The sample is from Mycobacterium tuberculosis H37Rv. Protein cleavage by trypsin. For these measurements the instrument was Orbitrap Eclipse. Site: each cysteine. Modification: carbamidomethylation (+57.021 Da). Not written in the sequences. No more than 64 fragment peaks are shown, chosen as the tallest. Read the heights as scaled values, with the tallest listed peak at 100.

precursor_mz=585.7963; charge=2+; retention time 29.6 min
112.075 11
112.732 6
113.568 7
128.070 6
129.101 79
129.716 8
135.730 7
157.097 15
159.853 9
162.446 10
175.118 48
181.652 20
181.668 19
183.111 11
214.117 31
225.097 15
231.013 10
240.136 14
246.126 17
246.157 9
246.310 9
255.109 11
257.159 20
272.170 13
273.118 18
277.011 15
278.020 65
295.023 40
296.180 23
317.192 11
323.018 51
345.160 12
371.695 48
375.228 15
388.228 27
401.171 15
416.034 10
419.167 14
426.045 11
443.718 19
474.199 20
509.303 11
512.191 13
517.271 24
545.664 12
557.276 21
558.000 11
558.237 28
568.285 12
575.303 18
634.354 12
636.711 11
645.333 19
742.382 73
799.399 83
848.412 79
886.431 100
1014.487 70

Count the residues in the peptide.
Residues: 13.

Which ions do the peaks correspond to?
175.118 y(1), 246.157 y(2), 317.192 y(3), 388.228 y(4), 517.271 y(5), 645.333 y(6), 742.382 y(7), 371.695 y(7)^2, 799.399 y(8), 886.431 y(9), 443.718 y(9)^2, 1014.487 y(11), 557.276 y(12)^2, 157.097 b(2), 214.117 b(3), 129.101 a(2), 273.118 int. GASG

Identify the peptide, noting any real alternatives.
GVGASGPQEAAAR
Assignment confidence: confident, 99%

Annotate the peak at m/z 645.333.
mz=645.333; ion=y(6); description=the last 6 residues (QEAAAR), charge 1+

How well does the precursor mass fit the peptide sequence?
The calculated value is m/z 585.7967, and the resulting error is -0.7 ppm.

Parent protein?
Conserved protein (Rv3732, O69699), residues 119 to 131.